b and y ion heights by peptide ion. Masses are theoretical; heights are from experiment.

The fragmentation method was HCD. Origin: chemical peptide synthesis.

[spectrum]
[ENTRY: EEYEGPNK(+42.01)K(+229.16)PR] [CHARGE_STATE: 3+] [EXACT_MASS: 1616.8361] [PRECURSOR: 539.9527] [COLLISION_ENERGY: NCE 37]
175.119 = 8 "y1"
259.092 = 9 "b2"
272.172 = 14 "y2"
315.218 = 4 "y3^2"
400.271 = 4 "y4^2"
457.293 = 4 "y5^2"
505.819 = 27 "y6^2"
534.330 = 100 "y7^2"
598.851 = 35 "y8^2"
629.430 = 2 "y3"
673.843 = 2 "b9^2"
680.383 = 24 "y9^2"

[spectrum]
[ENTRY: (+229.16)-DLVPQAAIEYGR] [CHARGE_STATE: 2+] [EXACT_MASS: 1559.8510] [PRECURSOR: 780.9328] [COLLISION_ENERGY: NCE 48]
175.119 = 14 "y1"
232.140 = 4 "y2"
345.197 = 100 "b1"
395.204 = 13 "y3"
458.281 = 38 "b2"
524.246 = 3 "y4"
557.350 = 35 "b3"
637.330 = 2 "y5"
708.367 = 2 "y6"
779.405 = 2 "y7"
782.461 = 4 "b5"
853.498 = 2 "b6"
924.535 = 1 "b7"
1004.516 = 6 "y9"
1216.668 = 2 "y11"

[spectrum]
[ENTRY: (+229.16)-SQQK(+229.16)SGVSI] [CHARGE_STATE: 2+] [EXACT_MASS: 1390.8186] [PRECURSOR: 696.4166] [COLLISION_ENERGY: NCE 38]
132.102 = 3 "y1"
219.134 = 8 "y2"
317.202 = 25 "b1"
318.202 = 3 "y3"
445.261 = 18 "b2"
465.792 = 30 "b4^2"
509.308 = 26 "b5^2"
537.819 = 87 "b6^2"
538.319 = 36 "y8^2"
587.353 = 100 "b7^2"
630.869 = 65 "b8^2"
819.514 = 15 "y6"
947.572 = 8 "y7"
1074.631 = 2 "b6"
1075.631 = 11 "y8"

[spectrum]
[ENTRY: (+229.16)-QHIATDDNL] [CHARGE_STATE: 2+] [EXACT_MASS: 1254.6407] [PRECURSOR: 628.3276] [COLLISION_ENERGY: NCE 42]
132.102 = 1 "y1"
246.145 = 1 "y2"
340.208 = 13 "b4^2"
358.229 = 32 "b1"
390.732 = 2 "b5^2"
448.245 = 4 "b6^2"
495.288 = 100 "b2"
505.759 = 5 "b7^2"
608.372 = 17 "b3"
679.409 = 7 "b4"
895.484 = 1 "b6"
1010.510 = 1 "b7"